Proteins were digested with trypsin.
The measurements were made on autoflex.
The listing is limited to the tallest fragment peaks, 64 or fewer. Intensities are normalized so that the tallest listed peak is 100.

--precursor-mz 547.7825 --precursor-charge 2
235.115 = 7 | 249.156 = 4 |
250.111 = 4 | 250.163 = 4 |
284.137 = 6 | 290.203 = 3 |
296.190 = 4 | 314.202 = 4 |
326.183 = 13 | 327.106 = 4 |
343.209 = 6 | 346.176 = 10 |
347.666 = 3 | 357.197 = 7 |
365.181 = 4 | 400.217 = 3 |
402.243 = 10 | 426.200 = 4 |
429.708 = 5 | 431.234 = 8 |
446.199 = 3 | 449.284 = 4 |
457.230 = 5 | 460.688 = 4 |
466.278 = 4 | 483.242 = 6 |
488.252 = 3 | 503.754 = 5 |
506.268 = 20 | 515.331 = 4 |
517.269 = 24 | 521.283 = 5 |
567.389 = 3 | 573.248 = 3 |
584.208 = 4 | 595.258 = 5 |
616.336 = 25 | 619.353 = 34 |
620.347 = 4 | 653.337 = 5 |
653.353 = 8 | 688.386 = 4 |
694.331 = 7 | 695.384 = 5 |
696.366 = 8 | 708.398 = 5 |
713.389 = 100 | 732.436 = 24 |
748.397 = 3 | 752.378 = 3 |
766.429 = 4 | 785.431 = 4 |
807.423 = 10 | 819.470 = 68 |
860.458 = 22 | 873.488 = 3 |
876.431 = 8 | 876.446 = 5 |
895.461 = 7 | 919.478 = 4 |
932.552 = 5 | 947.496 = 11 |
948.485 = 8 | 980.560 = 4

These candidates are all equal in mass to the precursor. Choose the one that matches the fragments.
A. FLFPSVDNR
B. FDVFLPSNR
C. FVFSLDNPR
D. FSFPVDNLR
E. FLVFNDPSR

The answer is D, FSFPVDNLR.

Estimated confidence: 0.99
Peak identities:
- y6, 713.389
- y5, 616.336
- y4, 517.269
- y7, 860.458
- y8, 947.496
- y3, 402.243
- y6-17, 696.366
- y6^2, 357.197
- y6-18, 695.384